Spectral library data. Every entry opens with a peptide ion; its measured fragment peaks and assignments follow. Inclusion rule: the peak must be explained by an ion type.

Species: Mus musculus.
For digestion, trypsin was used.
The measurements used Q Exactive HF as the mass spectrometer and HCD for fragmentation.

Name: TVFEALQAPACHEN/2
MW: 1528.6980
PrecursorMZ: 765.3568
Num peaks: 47
101.07 10 imm Q
110.07 11 imm H
120.08 32 imm F
173.13 64 a2
185.13 3 int(AL)
201.09 4 int(EA)
201.12 49 b2
241.08 4 int(CH)
242.15 5 int(LQ)
247.14 3 int(VF)
249.12 11 int(FE-CO)
267.11 6 int(HE)
277.12 39 int(FE)
313.19 6 int(ALQ)
330.18 5 b3-H2O
348.15 43 int(FEA)
348.19 10 b3
370.12 3 int(CHE)
376.19 4 int(VFE)
399.16 20 y3
409.17 10 int(PACH)
447.22 3 int(VFEA)
459.22 6 b4-H2O
461.24 6 int(FEAL)
477.23 12 b4
502.17 14 y4
520.28 5 a5
530.26 19 b5-H2O
538.21 17 int(PACHE)
548.27 11 b5
573.21 3 y5
633.36 3 a6
643.34 11 b6-H2O
652.25 4 y6-H2O
653.23 9 y6-NH3
661.35 4 b6
670.26 100 y6
723.28 4 y7-H2O
741.30 59 y7
851.35 13 y8-H2O
852.33 37 y8-NH3
869.35 16 y8
982.44 26 y9
1053.48 23 y10
1164.50 4 y11-H2O
1182.51 14 y11
1329.59 15 y12
Probability: 99%

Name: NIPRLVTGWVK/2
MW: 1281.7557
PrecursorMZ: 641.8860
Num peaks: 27
129.10 66 y1-H2O
130.09 51 y1-NH3
147.11 100 y1
159.08 4 int(TG)
159.09 49 imm W
173.13 5 int(VT-CO)
183.11 8 int(VT-H2O)
200.14 74 a2
201.12 10 int(VT)
228.13 25 b2
228.17 6 y2-H2O
246.18 34 y2
389.24 11 b7-NH3^2
489.29 4 y4
519.29 4 b9^2
519.80 7 y9-NH3^2
528.33 20 y9^2
590.34 9 y5
624.39 5 int(PRLVTG)
693.44 6 b6
794.48 7 b7
851.51 36 b8
1009.60 31 a9
1037.59 65 b9
1055.64 33 y9
1108.66 25 a10
1136.66 29 b10
Probability: 98%

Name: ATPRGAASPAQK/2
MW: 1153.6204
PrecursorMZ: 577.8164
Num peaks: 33
101.07 29 imm Q
101.11 9 imm K
129.10 78 y1-H2O
130.09 50 y1-NH3
145.10 10 a2
147.11 65 y1
169.10 9 int(PA)
173.09 19 b2
257.16 25 y2-H2O
258.14 49 y2-NH3
275.17 25 y2
297.16 20 int(PAQ)
396.21 20 b9-H2O^2
405.22 16 b9^2
426.24 10 y4-NH3
440.74 10 b10^2
443.26 31 y4
483.26 22 b5
491.77 19 y10^2
530.29 8 y5
540.28 9 int(PRGAAS)
568.81 99 parent-H2O^2
625.34 19 b7
684.38 11 a8
694.36 31 b8-H2O
712.37 88 b8
729.38 9 y8
852.47 51 a10
862.45 9 b10-H2O
880.46 100 b10
980.53 20 a11
982.53 10 y10
1008.52 62 b11
Probability: 99%

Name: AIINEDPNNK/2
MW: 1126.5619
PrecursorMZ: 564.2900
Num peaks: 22
102.06 14 imm E
129.10 24 y1-H2O
130.09 10 y1-NH3
147.11 26 y1
157.13 100 a2
185.13 57 b2
212.10 10 int(PN)
226.08 6 int(NE-H2O)
228.14 14 int(IN)
244.09 5 int(NE)
261.16 8 y2
298.21 7 b3
359.12 5 int(NED)
412.25 5 b4
454.24 7 y4-H2O
455.23 15 y4-NH3
472.25 98 y4
587.28 15 y5
716.32 20 y6
813.34 12 y7-NH3
830.36 58 y7
943.44 40 y8
Probability: 99%